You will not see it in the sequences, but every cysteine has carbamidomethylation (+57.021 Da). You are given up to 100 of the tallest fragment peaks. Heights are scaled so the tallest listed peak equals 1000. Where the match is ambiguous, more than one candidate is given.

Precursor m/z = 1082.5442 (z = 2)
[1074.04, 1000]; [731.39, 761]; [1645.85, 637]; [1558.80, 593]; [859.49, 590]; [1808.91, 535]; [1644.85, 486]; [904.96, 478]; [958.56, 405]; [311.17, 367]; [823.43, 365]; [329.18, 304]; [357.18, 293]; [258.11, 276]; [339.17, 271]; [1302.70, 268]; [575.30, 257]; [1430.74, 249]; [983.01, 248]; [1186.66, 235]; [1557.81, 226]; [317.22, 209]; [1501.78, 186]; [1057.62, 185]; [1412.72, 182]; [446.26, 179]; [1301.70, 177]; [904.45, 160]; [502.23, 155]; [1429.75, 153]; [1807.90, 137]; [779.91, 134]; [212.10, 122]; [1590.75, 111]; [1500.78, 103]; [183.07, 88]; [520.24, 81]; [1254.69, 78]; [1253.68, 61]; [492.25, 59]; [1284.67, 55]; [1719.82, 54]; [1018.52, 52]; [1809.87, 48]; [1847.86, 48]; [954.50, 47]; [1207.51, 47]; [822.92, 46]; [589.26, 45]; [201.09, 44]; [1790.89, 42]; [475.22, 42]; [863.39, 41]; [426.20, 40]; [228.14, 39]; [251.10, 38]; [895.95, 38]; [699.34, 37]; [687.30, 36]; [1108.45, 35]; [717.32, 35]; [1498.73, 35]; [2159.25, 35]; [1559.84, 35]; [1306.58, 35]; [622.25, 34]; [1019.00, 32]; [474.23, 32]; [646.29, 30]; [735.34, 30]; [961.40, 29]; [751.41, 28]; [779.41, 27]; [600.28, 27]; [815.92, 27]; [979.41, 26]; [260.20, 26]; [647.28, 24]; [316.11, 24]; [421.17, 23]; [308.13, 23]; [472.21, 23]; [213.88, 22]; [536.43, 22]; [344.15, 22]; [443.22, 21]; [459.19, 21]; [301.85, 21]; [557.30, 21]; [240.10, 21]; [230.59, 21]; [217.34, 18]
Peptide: EAGVYSGAQDEVVKGVEEGLK, near certain, 99%
Modified residues: none | Molecular formula: C93H150N24O35 | Explained intensity: 66% | Bonds covered: 17 of 20 | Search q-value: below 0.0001 | Protein: Catalase (SMACR_06468, A0A8S8ZN54) | Precursor neutral mass: 2163.074 Da | Residues the ladder does not order: E1-A2, G15-V16, L20-K21
Fragment matches:
mz,ion
183.07,b2-H2O
201.09,b2
228.14,AGV internal
240.10,b3-H2O
251.10,YS internal
258.11,b3
260.20,y2
308.13,YSG internal
316.11,EEG internal
317.22,y3
329.18,a4
339.17,b4-H2O
357.18,b4
446.26,y4
492.25,a5
502.23,b5-H2O
520.24,b5
557.30,y5-H2O
575.30,y5
589.26,b6-H2O
717.32,b8-H2O
731.39,y7
735.34,b8
779.41,y15++
822.92,y16++
859.49,y8
863.39,b9
895.95,y17-NH3++
904.45,y17++
958.56,y9
1057.62,y10
1074.04,parent-NH3++
1186.66,y11
1284.67,y12-NH3
1301.70,y12
1302.70,y12 M+1
1412.72,y13-NH3
1429.75,y13
1500.78,y14
1501.78,y14 M+1
1557.81,y15
1644.85,y16
1645.85,y16 M+1
1790.89,y17-NH3
1807.90,y17
1847.86,b18

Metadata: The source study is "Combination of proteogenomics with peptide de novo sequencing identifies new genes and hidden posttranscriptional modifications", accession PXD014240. Derived from Sordaria macrospora. Sample details: strain: R19027 (wild type); genotype: wild type; genome: PRJNA391581; material: mycelium; time: 7 days; medium: BMM liquid medium; method: trypsin digestion, pH 8. The proteins had been digested by trypsin.